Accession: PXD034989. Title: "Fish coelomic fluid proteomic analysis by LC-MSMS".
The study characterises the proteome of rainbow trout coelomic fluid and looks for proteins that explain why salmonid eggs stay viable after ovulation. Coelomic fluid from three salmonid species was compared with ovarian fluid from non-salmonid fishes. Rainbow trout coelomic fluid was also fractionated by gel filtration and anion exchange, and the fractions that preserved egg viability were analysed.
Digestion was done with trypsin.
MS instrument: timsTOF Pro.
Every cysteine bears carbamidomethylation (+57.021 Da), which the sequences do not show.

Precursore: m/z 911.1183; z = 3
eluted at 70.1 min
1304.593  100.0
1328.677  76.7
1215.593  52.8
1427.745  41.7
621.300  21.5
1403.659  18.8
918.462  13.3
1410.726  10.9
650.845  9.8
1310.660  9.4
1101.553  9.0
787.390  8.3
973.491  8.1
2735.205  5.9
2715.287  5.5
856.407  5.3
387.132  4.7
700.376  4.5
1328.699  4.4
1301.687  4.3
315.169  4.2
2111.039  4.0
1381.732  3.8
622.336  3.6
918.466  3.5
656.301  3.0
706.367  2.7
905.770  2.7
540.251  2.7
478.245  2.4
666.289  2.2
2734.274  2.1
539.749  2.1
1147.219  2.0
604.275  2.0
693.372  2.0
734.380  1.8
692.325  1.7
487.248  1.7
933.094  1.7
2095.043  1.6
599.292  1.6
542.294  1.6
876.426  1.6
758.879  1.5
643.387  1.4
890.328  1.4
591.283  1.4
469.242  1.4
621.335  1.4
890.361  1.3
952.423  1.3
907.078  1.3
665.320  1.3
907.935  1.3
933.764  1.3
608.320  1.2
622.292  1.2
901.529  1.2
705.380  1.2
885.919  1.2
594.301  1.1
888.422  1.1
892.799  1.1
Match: TIRDDSVSVQNIVPECPSIPYGER (0.90)
Modified residues: only the fixed ones | Calculated mass: 2730.3283 Da | Precursor mass error: +1.7 ppm | Intensity explained: 79% | Bonds covered: 11 of 23 | Precursor neutral mass: 2730.333 Da
Fragment assignments:
* 1304.593 = y11
* 1328.677 = b12
* 1215.593 = b11
* 1427.745 = b13
* 621.300 = y5
* 1403.659 = y12
* 1410.726 = b13-NH3
* 1310.660 = b12-H2O
* 1101.553 = b10
* 787.390 = b7
* 973.491 = b9
* 856.407 = b8-H2O
* 387.132 = int. PEC
* 2111.039 = b19
* 918.466 = y8
* 540.251 = y9²⁺ isotope
* 478.245 = b9-H2O²⁺
* 539.749 = y9²⁺
* 604.275 = y10²⁺
* 734.380 = y6
* 487.248 = b9²⁺
* 599.292 = b11-H2O²⁺
* 758.879 = y13²⁺
* 469.242 = b4-NH3
* 705.380 = b13-H2O²⁺